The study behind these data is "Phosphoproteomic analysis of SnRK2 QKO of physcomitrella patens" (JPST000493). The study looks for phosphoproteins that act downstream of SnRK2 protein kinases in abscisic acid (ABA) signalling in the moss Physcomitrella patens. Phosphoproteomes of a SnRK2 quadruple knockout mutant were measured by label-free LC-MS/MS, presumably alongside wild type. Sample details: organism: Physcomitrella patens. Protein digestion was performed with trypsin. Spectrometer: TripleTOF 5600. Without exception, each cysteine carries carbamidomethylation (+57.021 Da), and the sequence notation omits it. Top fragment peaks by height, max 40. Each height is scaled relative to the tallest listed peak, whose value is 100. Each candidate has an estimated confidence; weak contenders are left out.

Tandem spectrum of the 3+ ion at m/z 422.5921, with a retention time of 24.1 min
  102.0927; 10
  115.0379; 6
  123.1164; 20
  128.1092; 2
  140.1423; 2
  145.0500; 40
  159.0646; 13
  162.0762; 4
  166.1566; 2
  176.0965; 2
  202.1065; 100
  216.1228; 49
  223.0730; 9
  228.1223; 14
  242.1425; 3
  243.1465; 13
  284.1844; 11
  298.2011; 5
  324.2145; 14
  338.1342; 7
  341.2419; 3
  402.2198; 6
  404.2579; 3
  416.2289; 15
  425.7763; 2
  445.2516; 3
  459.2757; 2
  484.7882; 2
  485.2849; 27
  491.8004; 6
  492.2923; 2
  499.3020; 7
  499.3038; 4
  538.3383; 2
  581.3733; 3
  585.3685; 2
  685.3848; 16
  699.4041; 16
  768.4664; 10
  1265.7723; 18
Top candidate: unassigned
Neutral mass: 1264.754 Da